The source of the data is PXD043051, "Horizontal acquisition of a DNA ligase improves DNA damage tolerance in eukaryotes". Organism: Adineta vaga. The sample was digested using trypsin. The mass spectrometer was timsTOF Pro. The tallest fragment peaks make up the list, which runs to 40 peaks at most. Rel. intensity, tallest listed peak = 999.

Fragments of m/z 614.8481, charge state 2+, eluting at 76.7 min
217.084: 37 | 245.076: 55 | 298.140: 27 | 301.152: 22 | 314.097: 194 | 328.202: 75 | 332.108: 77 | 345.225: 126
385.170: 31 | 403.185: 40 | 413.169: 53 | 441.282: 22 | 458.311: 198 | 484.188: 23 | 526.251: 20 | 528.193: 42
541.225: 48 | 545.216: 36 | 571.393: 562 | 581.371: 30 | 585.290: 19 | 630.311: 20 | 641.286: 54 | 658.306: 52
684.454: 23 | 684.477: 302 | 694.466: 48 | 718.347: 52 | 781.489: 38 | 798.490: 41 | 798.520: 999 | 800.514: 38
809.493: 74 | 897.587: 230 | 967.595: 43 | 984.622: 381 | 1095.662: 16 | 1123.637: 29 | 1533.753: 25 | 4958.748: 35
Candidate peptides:
1. DESVNILLGLR | 99%
Elemental formula: C53H93N15O18
Monoisotopic mass: 1227.6823 Da
Backbone bonds with an ion: 7 of 10
Observed mass: 1227.682 Da
Order not fixed by the main ion series: D1-E2, G9-R11
Peak assignments: a(2) = 217.084 | b(2) = 245.076 | SVN internal = 301.152 | b(3)-H2O = 314.097 | y(3)-NH3 = 328.202 | b(3) = 332.108 | y(3) = 345.225 | b(4)-H2O = 413.169 | y(4)-NH3 = 441.282 | y(4) = 458.311 | b(5)-NH3 = 528.193 | b(5) = 545.216 | y(5) = 571.393 | a(6) = 630.311 | b(6) = 658.306 | y(6) = 684.477 | y(7)-NH3 = 781.489 | y(7) = 798.520 | y(8) = 897.587 | y(9)-NH3 = 967.595 | y(9) = 984.622 | y(10)-H2O = 1095.662